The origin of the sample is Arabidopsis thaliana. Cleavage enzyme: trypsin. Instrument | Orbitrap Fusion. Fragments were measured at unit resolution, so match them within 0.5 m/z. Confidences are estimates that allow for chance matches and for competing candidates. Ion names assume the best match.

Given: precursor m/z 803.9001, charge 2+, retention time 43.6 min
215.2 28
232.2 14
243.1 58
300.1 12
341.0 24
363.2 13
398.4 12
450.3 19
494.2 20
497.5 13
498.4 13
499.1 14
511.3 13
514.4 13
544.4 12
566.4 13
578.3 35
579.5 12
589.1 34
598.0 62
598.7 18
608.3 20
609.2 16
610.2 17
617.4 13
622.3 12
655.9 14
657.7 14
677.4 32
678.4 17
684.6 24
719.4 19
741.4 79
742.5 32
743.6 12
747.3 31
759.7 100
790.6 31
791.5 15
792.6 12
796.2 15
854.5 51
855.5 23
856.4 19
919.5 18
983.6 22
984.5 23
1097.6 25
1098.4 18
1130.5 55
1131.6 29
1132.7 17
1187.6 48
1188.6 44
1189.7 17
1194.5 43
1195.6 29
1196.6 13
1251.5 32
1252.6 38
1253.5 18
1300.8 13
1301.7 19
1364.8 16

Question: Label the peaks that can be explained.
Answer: 741.4 (y6), 598.0 (y10++), 243.1 (b2), 854.5 (y7), 1194.5 (y10), 578.3 (y5), 1251.5 (y11), 742.5 (y6 iso1), 747.3 (y13++), 1195.6 (y10 iso1), 215.2 (a2 or y2-NH3), 1097.6 (y9), 855.5 (y7 iso1), 983.6 (y8), 450.3 (y4), 1098.4 (y9 iso1), 1364.8 (y12), 232.2 (y2), 579.5 (y5 iso1)

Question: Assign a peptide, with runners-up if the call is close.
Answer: IELGPNELYQM(+15.99)AGR (high)

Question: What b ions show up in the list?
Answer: b2.

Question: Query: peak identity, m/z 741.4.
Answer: At m/z 741.4 the ion is y6, which denotes the last 6 residues (YQMAGR), charge 1+.